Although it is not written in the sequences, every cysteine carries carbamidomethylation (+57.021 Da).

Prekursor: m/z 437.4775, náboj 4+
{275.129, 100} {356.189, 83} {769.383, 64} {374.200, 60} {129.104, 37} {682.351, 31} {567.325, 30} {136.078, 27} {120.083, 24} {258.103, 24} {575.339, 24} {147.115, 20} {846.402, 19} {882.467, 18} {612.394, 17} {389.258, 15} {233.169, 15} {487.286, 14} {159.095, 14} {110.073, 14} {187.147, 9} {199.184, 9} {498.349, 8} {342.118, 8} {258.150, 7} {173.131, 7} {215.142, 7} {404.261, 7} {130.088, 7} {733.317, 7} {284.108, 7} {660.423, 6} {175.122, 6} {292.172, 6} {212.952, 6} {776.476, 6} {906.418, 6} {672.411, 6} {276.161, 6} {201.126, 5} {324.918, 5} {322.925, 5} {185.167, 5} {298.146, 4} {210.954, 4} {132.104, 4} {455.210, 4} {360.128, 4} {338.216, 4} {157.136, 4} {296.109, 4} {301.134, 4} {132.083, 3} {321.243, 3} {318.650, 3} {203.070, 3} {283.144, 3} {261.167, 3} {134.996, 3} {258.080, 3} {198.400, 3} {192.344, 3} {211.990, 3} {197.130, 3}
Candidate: HNVICQLLSDYKEK, probability 0.90
Chemical formula: C76H123N21O24S; Calculated mass: 1745.8771 Da; Precursor mass error: +2.2 ppm; Explained intensity: 31%; Backbone bonds with an ion: 7 of 13; Measured neutral mass: 1745.881 Da; Order not fixed by the main ion series: H1-L7
Matched peaks: 110.07 -> immonium H, 129.10 -> y1-H2O, 130.09 -> y1-NH3, 136.08 -> immonium Y, 147.12 -> y1, 258.15 -> y2-H2O, 276.16 -> y2, 404.26 -> y3, 567.33 -> y4, 682.35 -> y5, 769.38 -> y6, 882.47 -> y7

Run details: Sampled organism(s): Homo sapiens. Enzyme used for proteolysis: trypsin. The experiment used HCD for fragmentation.